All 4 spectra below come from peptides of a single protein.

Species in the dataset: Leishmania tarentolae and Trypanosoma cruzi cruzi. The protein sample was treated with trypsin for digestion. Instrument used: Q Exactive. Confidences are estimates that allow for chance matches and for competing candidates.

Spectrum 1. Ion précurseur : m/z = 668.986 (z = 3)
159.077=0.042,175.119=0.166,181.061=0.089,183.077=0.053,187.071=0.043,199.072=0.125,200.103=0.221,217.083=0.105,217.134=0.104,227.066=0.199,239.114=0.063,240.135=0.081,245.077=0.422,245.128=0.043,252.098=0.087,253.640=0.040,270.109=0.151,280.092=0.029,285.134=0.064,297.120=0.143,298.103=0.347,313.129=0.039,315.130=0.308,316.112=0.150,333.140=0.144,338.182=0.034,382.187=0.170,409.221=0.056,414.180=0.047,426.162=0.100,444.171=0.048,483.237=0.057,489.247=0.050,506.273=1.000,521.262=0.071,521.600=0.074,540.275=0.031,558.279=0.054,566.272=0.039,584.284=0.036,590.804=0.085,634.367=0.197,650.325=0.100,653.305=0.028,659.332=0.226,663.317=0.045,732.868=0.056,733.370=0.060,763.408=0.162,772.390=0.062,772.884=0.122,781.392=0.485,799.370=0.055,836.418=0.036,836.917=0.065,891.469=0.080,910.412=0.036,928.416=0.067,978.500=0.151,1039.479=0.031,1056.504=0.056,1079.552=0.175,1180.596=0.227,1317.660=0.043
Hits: {"EDAQPFHTTSQEKPAYR": "confident, 99%"}
Peak identities: 506.273 -> y4 | 781.392 -> y13(2+) | 245.077 -> b2 | 298.103 -> b3-H2O | 315.130 -> DAQ internal | 1180.596 -> y10 | 659.332 -> y11(2+) | 200.103 -> AQ internal | 227.066 -> b2-H2O | 634.367 -> y5 | 1079.552 -> y9 | 382.187 -> PFH internal | 175.119 -> y1 | 763.408 -> y6 | 978.500 -> y8 | 316.112 -> b3 | 772.884 -> y13-NH3(2+) | 217.083 -> a2 | 650.325 -> y11-H2O(2+) | 426.162 -> b4-H2O | 590.804 -> y10(2+) | 891.469 -> y7 | 836.917 -> y14-H2O(2+) 13C | 285.134 -> FH internal | 239.114 -> HT internal | 772.390 -> y13-H2O(2+) | 733.370 -> y12(2+) 13C | 483.237 -> PFHT internal | 409.221 -> y3 | 732.868 -> y12(2+) | 489.247 -> y4-NH3 | 444.171 -> b4 | 663.317 -> precursor-NH3(3+) | 1317.660 -> y11 | 245.128 -> y4-NH3(2+) | 187.071 -> DA internal | 159.077 -> DA-CO internal | 253.640 -> y4(2+) | 836.418 -> y14-H2O(2+) | 584.284 -> PFHTT internal | 338.182 -> y2 | 540.275 -> y9(2+)

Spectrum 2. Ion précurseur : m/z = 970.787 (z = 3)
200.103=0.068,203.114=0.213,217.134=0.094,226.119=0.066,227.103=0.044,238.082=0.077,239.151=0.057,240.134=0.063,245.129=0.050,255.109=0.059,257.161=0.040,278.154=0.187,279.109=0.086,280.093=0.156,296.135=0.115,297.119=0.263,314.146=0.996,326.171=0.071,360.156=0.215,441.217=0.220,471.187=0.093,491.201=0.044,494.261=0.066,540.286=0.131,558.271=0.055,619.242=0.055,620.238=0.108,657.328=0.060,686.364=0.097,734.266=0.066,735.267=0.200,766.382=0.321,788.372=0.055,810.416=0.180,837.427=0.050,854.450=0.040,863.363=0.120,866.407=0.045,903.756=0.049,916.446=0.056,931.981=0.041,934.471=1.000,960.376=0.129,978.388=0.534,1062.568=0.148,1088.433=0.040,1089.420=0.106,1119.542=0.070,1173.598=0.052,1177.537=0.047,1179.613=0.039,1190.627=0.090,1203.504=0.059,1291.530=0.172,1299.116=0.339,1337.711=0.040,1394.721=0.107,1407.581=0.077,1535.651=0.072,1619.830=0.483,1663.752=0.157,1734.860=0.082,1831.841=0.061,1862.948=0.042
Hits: {"NAQPFDMEDKDPQGFQKPAPEVYMK": "confident, 99%"}
Peak identities: 934.471 -> y8 | 314.146 -> b3 | 1619.830 -> y14 | 1299.116 -> y22(2+) | 766.382 -> y6 | 297.119 -> b3-NH3 | 441.217 -> y3 | 360.156 -> PFD internal | 735.267 -> PFDMED internal | 278.154 -> y2 | 810.416 -> y14(2+) | 1291.530 -> b11 | 1062.568 -> y9 | 540.286 -> y4 | 296.135 -> b3-H2O | 620.238 -> PFDME internal | 1394.721 -> y12 | 686.364 -> PQGFQK internal | 217.134 -> PF-CO internal | 1190.627 -> y10 | 1734.860 -> y15 | 326.171 -> PEV internal | 1119.542 -> y19(2+) | 200.103 -> AQ internal | 226.119 -> QP internal | 494.261 -> PAPEV internal | 657.328 -> PAPEVY internal | 558.271 -> b5 | 1173.598 -> y10-NH3 | 245.129 -> PF internal | 837.427 -> y7 | 1177.537 -> b21-NH3(2+) | 866.407 -> y22(3+) | 227.103 -> PE internal | 1862.948 -> y16 | 931.981 -> y16(2+) | 257.161 -> QK internal | 1337.711 -> y11

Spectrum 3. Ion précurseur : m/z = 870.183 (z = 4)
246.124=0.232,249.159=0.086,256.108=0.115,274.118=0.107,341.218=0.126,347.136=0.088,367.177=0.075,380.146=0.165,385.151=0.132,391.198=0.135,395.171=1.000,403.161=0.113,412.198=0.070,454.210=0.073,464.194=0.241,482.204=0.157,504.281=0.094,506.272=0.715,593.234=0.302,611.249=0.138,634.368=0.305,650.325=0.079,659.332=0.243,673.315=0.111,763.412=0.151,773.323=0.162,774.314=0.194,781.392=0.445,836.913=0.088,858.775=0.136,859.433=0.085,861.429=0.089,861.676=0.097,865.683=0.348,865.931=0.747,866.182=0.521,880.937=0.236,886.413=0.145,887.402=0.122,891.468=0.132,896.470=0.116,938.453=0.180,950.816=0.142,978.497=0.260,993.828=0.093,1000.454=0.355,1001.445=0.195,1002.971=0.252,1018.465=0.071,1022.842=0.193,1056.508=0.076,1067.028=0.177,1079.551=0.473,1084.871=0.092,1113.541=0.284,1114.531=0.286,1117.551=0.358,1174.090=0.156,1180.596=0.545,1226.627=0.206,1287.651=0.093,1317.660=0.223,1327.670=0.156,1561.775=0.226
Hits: {"QPWSEYINLLTKEDAQPFHTTSQEKPAYR": "confident, 99%"}
Peak identities: 395.171 -> b3-NH3 | 865.931 -> precursor-NH3(4+) | 506.272 -> y4 | 1180.596 -> y10 | 866.182 -> precursor-NH3(4+) 13C | 1079.551 -> y9 | 781.392 -> y13(2+) | 1117.551 -> y19(2+) | 1000.454 -> b8-H2O | 865.683 -> precursor-H2O(4+) | 634.368 -> y5 | 1114.531 -> b9-NH3 | 1113.541 -> b9-H2O | 978.497 -> y8 | 1002.971 -> y17(2+) | 659.332 -> y11(2+) | 880.937 -> y15(2+) | 246.124 -> WS-CO internal | 1561.775 -> y13 | 1317.660 -> y11 | 1226.627 -> b10-H2O | 1001.445 -> b8-NH3 | 774.314 -> b6-NH3 | 1022.842 -> y26(3+) | 938.453 -> y16(2+) | 1067.028 -> y18(2+) | 380.146 -> SEY internal | 773.323 -> b6-H2O | 482.204 -> b4-NH3 | 1327.670 -> b11-H2O | 1174.090 -> y20(2+) | 763.412 -> y6 | 886.413 -> b7-H2O | 950.816 -> y24(3+) | 611.249 -> b5-NH3 | 858.775 -> y22(3+) | 391.198 -> YIN internal | 385.151 -> WSE-H2O internal | 891.468 -> y7 | 341.218 -> INL internal | 887.402 -> b7-NH3 | 896.470 -> y23(3+) | 256.108 -> WS-H2O internal | 403.161 -> WSE internal | 274.118 -> WS internal | 504.281 -> YINL internal | 993.828 -> y25(3+) | 1287.651 -> y22(2+) | 1084.871 -> y27(3+) | 836.913 -> y14-NH3(2+) | 859.433 -> b14(2+) | 650.325 -> y11-H2O(2+) | 1018.465 -> b8 | 412.198 -> b3

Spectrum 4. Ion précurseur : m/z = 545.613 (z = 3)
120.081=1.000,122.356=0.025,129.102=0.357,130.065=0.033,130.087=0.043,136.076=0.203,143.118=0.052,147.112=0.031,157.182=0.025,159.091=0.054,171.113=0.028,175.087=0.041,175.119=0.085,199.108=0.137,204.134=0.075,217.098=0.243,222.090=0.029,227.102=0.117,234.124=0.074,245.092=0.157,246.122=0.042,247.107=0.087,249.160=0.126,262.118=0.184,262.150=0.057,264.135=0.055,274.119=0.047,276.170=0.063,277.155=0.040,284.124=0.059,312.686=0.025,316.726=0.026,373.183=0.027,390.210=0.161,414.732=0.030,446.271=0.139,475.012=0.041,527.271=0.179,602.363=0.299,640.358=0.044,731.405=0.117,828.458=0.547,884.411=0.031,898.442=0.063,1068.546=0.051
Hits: {"QYFKGLEELHQSR": "confident, 99%"}
Peak identities: 120.081 -> Imm-F | 136.076 -> Imm-Y | 527.271 -> y4 | 390.210 -> y3 | 175.119 -> y1 | 898.442 -> y7 | 262.150 -> y2 | 264.135 -> y4(2+) | 1068.546 -> y9 | 274.119 -> b2-H2O | 640.358 -> y5 | 373.183 -> y3-NH3
Likely also present: FNPEGVGLTR, 2+, precursor 545.29. Ions: 262.118 -> b2 | 446.271 -> y4 | 602.363 -> y6 | 731.405 -> y7 | 828.458 -> y8

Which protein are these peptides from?
Mitochondrial ribosomal protein S18 (LtaPh_3623400, A0A640KWC9, Leishmania tarentolae).

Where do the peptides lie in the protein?
QPWSEYINLLTKEDAQPFHTTSQEKPAYR (26-54), EDAQPFHTTSQEKPAYR (38-54), NAQPFDMEDKDPQGFQKPAPEVYMK (104-128), QYFKGLEELHQSR (225-237).

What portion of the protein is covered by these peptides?
Sequence coverage is 21% (67 of 325 residues).